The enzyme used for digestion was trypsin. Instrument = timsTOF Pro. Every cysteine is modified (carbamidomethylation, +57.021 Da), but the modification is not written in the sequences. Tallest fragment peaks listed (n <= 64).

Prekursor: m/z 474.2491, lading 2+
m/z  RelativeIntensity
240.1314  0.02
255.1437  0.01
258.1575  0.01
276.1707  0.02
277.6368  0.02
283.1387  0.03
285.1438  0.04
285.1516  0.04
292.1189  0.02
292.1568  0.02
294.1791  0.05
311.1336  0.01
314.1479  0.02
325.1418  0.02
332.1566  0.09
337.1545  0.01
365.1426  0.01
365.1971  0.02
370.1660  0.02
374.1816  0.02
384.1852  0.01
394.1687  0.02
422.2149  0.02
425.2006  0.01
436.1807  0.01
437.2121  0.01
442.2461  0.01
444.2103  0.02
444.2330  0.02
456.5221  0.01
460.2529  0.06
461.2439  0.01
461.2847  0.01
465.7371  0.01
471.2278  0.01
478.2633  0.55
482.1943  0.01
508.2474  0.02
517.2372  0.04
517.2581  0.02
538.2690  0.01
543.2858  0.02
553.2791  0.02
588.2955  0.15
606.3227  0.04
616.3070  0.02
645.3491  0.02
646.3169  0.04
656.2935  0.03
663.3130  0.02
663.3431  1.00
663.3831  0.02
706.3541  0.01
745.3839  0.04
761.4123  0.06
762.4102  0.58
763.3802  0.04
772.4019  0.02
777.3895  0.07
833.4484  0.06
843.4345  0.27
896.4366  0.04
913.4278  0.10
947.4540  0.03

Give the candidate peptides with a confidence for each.
NAVGQPSFK
ID confidence: confident, 99%

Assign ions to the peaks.
276.1707 y2-H2O, 283.1387 internal GQP, 285.1516 b3, 294.1791 y2, 314.1479 internal PSF-H2O, 332.1566 internal PSF, 460.2529 y4-H2O, 465.7371 parent-NH3²⁺, 478.2633 y4, 606.3227 y5, 646.3169 y6-NH3, 663.3431 y6, 745.3839 y7-NH3, 762.4102 y7, 833.4484 y8

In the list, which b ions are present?
b3.